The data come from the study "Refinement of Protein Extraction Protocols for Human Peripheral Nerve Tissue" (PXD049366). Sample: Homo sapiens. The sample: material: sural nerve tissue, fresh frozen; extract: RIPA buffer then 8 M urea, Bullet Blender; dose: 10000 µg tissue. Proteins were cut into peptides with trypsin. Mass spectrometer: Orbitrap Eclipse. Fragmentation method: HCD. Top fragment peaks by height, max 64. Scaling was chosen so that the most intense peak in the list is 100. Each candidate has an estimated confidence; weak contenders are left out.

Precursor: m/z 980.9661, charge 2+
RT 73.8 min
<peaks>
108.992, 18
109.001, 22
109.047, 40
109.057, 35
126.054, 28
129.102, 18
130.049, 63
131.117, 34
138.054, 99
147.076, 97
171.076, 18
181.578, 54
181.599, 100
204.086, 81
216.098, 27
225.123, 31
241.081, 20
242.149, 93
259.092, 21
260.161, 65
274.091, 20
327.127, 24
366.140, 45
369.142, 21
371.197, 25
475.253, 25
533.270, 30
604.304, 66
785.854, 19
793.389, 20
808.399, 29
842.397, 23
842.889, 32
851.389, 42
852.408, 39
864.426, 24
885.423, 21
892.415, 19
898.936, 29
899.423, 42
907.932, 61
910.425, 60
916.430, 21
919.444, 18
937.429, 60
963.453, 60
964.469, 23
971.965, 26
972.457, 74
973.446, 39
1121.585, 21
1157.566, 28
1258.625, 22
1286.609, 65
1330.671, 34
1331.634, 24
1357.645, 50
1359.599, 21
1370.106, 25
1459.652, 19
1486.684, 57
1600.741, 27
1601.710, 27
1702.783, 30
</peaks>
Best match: LQEEMLQREEAENTLQ
Probability correct: 99%
Competing matches: none found
Elemental formula: C80H133N23O32S; Calculated monoisotopic mass: 1959.9208 Da; Precursor error: -1.6 ppm; Intensity explained: 47%; Backbone bonds with an ion: 10 of 15; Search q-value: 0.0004; Protein: Vimentin (VIM, P08670); Neutral mass: 1959.918 Da; Termini: one end was not made by the enzyme; Residues whose order the peaks leave open: L1-Q2, E4-M5, L6-E9
Ion assignments:
| m/z | ion |
|---|---|
| 147.076 | y1 |
| 260.161 | y2 |
| 475.253 | y4 |
| 604.304 | y5 |
| 1330.671 | y11 |
| 242.149 | b2 |
| 371.197 | b3 |
| 1157.566 | b9 |
| 1286.609 | b10 |
| 1357.645 | b11 |
| 1486.684 | b12 |
| 1600.741 | b13 |
| 851.389 | b14++ |
| 907.932 | b15++ |
| 130.049 | y1-NH3 |
| 1702.783 | y14-NH3 |
| 225.123 | b2-NH3 |
| 842.397 | b14-H2O++ |
| 842.889 | b14-NH3++ |
| 898.936 | b15-H2O++ |
| 899.423 | b15-NH3++ |
| 971.965 | p-H2O++ |
| 972.457 | p-NH3++ |
| 216.098 | int(NT) |
| 241.081 | int(EE-H2O) |
| 259.092 | int(EE) |